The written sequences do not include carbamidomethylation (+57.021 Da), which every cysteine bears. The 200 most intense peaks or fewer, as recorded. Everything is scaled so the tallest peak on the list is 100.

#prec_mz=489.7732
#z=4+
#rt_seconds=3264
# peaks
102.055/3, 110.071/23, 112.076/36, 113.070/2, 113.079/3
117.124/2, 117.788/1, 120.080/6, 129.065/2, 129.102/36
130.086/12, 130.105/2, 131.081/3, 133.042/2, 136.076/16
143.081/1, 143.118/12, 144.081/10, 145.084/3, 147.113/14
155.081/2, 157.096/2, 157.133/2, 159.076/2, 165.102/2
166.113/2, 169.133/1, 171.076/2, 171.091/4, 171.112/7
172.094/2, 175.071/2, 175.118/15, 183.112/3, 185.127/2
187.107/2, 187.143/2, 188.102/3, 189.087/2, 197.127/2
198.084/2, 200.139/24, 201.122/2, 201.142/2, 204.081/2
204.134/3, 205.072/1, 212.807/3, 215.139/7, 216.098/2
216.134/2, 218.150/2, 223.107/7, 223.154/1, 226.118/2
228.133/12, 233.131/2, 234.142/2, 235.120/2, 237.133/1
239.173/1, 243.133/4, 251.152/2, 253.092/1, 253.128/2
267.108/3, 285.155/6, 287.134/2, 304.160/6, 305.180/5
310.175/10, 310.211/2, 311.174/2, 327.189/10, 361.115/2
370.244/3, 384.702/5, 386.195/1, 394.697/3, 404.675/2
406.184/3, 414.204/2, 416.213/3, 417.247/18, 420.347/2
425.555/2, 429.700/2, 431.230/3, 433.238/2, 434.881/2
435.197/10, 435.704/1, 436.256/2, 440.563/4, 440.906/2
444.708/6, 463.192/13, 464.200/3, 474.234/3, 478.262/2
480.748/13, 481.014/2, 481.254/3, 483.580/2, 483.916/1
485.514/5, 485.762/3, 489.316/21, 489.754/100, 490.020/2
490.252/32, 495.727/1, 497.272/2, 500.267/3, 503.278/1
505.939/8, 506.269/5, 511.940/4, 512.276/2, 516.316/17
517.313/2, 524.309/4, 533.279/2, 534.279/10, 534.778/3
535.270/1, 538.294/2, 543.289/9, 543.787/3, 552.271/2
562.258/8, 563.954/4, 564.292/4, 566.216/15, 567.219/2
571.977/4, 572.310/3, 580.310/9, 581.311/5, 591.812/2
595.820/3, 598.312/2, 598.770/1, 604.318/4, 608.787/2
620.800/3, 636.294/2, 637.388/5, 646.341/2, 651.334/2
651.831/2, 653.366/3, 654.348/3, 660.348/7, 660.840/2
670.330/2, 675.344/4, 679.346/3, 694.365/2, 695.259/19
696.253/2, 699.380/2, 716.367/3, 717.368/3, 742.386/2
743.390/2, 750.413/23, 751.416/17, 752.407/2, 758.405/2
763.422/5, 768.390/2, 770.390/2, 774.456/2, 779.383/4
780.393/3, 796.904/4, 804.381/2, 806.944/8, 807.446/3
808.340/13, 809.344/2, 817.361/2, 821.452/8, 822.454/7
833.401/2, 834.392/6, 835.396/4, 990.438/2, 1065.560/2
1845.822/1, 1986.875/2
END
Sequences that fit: {"KNTSSNRPLSPHLTIYK": 0.99}
Monoisotopic mass: 1955.0589 Da
Error: +2.5 ppm
Explained intensity: 22%
Protein match: Succinate dehydrogenase cytochrome b560 subunit, mitochondrial (Sdhc, Q9CZB0)
Location: 44-60
Species: Mus musculus
Order not shown by the fragments: K1-N2, S5-R7, P8-S10
Assigned peaks:
y1+ +K	147.113
y2+ +Y	310.175
y4+ +TI	524.309
y5+ +L	637.388
y6+ +H	774.456
y7++ +P	436.256
y13++	763.422
y14++ +S	806.944
y14+++	538.294
y15+++ +T	571.977
b4+	431.230
b7++ +SNR	394.697
b10++ +PLS	543.289
b11++ +P	591.812
b12++ +H	660.348
b12+++	440.563
b13+++ +L	478.262
b14+++ +T	511.940
y1-H2O+	129.102
y1-NH3+	130.086
b2-NH3+	226.118
b2-H2O++	113.070
b4-NH3+	414.204
b7-H2O+	770.390
b7-NH3++	386.195
b10-H2O++	534.279
b12-H2O++	651.334
b12-NH3++	651.831
b14-H2O++	758.405
p-NH3++++	485.514
imm(H)	110.071
imm(Y)	136.076
y1-H2O+ 13C	130.105
p-NH3++++ 13C	485.762
b14+++ 13C	512.276
b10-H2O++ 13C	534.778
b10++ 13C	543.787
y15+++ 13C	572.310
y14++ 13C	807.446

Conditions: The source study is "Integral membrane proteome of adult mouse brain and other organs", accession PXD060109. Species of origin: Mus musculus. Conditions of this sample: genotype: wild type; material: forebrain; extract: integral membrane fraction (carbonate-extracted); time: adult. Proteolysis: trypsin.